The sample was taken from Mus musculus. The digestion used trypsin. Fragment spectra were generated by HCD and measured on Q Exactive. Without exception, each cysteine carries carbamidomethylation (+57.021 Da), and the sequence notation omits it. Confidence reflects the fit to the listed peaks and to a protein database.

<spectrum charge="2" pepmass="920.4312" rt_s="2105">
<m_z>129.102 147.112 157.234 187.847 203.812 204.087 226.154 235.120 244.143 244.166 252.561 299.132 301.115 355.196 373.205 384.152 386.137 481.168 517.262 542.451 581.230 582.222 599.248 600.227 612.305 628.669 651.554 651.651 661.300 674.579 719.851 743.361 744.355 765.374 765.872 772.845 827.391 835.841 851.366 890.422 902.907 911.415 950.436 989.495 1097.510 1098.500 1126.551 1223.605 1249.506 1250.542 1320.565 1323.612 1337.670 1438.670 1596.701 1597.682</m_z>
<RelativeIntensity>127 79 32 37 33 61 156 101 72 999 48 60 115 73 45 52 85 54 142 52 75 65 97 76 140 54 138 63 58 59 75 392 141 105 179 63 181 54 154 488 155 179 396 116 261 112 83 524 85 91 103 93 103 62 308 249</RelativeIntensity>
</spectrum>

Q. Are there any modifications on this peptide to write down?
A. No, there is none to report.

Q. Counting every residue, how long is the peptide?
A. It contains 18 residues.

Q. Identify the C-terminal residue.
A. Lysine, symbol K.

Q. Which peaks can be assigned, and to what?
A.
y1: 147.112
y2: 244.166
y3: 373.205
y5: 517.262
y7: 743.361
y8: 890.422
y9: 989.495
y10: 1126.551
y11: 1223.605
y11^2: 612.305
y12: 1337.670
y13: 1438.670
y13^2: 719.851
y16^2: 827.391
b4: 301.115
b9: 851.366
b10: 950.436
b11: 1097.510
b13: 1323.612
b16: 1596.701
y1-H2O: 129.102
y2-H2O: 226.154
y3-H2O: 355.196
b5-H2O: 384.152
b7-H2O: 599.248
b7-NH3: 600.227
prec-H2O^2: 911.415
internal PH: 235.120

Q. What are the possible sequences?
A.
1. GEGGTTNPHVFPEGSEPK - confident, 99%

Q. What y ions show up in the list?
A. y1, y2, y3, y5, y7, y8, y9, y10, y11, y12, y13 and y16.

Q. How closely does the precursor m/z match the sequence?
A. That is an error of +2.4 ppm, since the calculated m/z is 920.4290.